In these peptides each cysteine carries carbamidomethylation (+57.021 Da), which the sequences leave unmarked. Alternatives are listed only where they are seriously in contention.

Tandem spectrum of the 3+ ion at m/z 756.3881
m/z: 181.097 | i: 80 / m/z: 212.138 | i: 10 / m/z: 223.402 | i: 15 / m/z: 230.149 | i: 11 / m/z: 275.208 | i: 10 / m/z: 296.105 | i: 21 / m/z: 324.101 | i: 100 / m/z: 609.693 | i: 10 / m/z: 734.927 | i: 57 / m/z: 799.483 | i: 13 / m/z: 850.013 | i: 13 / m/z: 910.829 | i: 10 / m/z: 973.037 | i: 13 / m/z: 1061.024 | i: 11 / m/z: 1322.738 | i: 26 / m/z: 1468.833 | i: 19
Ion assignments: y2 (275.208), y13 (1468.833), y13^2 (734.927), b2 (324.101), b18^2 (1061.024), a2 (296.105), TK-18 internal (212.138), TK internal (230.149)
Interpretation: YCMDTKPLIDNDRLAVSKK, weak, 60%
Measured neutral mass: 2266.142 Da

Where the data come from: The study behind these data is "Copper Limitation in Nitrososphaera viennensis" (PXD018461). The biological source of the sample is Nitrososphaera viennensis EN76. The protease here was trypsin. The instrument was Q Exactive Plus. Processing: isotope clusters collapsed and converted to charge 1; other peaks left as measured.